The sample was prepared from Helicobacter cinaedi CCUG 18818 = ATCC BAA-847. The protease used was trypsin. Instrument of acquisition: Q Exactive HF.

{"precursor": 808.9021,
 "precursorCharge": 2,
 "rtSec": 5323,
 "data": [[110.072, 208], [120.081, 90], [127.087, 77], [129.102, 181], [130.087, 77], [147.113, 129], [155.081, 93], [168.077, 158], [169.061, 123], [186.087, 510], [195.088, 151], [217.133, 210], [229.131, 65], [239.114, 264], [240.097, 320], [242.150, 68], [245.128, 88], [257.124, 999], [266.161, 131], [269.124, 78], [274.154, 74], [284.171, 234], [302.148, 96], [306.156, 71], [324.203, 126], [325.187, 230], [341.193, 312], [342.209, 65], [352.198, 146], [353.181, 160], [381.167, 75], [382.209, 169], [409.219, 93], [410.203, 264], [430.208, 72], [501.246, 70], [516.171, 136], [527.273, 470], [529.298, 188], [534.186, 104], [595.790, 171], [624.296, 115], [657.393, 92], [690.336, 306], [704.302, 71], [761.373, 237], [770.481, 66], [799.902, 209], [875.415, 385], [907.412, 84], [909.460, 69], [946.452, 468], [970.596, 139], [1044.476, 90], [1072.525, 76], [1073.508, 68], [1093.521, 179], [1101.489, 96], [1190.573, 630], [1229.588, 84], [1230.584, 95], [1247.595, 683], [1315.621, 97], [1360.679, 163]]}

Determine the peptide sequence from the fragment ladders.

Precursor at m/z 808.9021 and 2+, hence neutral mass 1615.790 Da.

y series, C-terminal end first, starting from the mass of water plus a proton (19.018):
y1 147.113: +128.095 = K
y2 284.171: +137.058 = H
y3 341.193: +57.022 = G
y4 527.273: +186.080 = W
y5 690.336: +163.063 = Y
y6 761.373: +71.037 = A
y7 875.415: +114.042 = N
y8 946.452: +71.037 = A
y9 1093.521: +147.069 = F
y10 1190.573: +97.052 = P
y11 1247.595: +57.022 = G
y12 1360.679: +113.084 = L/I
Step from the final y ion to the whole peptide (MH+): 256.12 = possibly Q + Q

With a proton (1.007) as the starting point, the b ladder from the N-terminus reads:
b2 186.087: +185.080 = a gap that fits A + N, or G + Q (order open)
b3 257.124: +71.037 = A

That gives <185.080>ALGPFANAYWGHK; these steps do not settle the rest. L is written for L/I.

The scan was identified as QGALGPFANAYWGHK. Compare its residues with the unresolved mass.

- QG: calculated 185.080, observed 185.080
Its calculated mass is 1615.790 Da, and the precursor gives 1615.790.

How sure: firm
Annotation:
b3 257.124
y11 1247.595
y10 1190.573
b2 186.087
y4 527.273
y8 946.452
y7 875.415
b3-NH3 240.097
y3 341.193
y5 690.336
b5-NH3 410.203
b3-H2O 239.114
y6 761.373
y2 284.171
PF-CO internal 217.133
parent-H2O^2+ 799.902
imm H 110.072
y1-H2O 129.102
y9 1093.521
y10^2+ 595.790
y12 1360.679
b4-NH3 353.181
b2-H2O 168.077
GH internal 195.088
b4-H2O 352.198
y2-H2O 266.161
y1 147.113
b2-NH3 169.061
y11^2+ 624.296
b13-H2O 1315.621
GPF internal 302.148
GP internal 155.081
b5-H2O 409.219
imm F 120.081
PF internal 245.128
GP-CO internal 127.087
y1-NH3 130.087
b11-H2O 1072.525
WGH internal 381.167
PFAN internal 430.208
PFANA internal 501.246
b10-H2O 909.460
GAL internal 242.150
b11-NH3 1073.508
a3 229.131